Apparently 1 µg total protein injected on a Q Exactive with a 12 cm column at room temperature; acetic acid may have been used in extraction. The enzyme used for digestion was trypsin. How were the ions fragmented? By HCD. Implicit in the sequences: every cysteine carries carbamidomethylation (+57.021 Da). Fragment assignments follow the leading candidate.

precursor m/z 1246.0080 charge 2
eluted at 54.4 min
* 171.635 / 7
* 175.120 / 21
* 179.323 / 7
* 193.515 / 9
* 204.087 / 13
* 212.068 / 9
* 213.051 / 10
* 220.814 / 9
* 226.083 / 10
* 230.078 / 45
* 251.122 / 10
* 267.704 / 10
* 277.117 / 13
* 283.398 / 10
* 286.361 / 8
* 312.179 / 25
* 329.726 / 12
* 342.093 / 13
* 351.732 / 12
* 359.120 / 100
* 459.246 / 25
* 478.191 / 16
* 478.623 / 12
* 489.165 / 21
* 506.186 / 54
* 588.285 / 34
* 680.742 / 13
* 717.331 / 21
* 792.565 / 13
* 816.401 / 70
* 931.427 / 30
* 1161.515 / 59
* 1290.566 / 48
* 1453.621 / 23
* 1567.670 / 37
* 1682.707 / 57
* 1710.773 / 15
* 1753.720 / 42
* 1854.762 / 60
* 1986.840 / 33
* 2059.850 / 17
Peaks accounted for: 175.120 -> y(1) +R | 312.179 -> y(2) +H | 459.246 -> y(3) +F | 588.285 -> y(4) +E | 717.331 -> y(5) +E | 816.401 -> y(6) +V | 931.427 -> y(7) +D | 1161.515 -> y(9) +TE | 1290.566 -> y(10) +E | 1453.621 -> y(11) +Y | 1567.670 -> y(12) +N | 1682.707 -> y(13) +D | 1753.720 -> y(14) +A | 1854.762 -> y(15) +T | 230.078 -> b(2) +DN | 359.120 -> b(3) +E | 506.186 -> b(4) +F | 212.068 -> b(2)-18 | 213.051 -> b(2)-17 | 342.093 -> b(3)-17 | 489.165 -> b(4)-17 | 478.191 -> a(4) | 277.117 -> int(EF)
Likeliest peptide: DNEFMTADNYETEDVEEFHR
Match confidence: 99%
Modifications: none; Formula: C105H147N27O42S; Error: +3.9 ppm; Matched intensity: 79%; Measured neutral mass: 2490.001 Da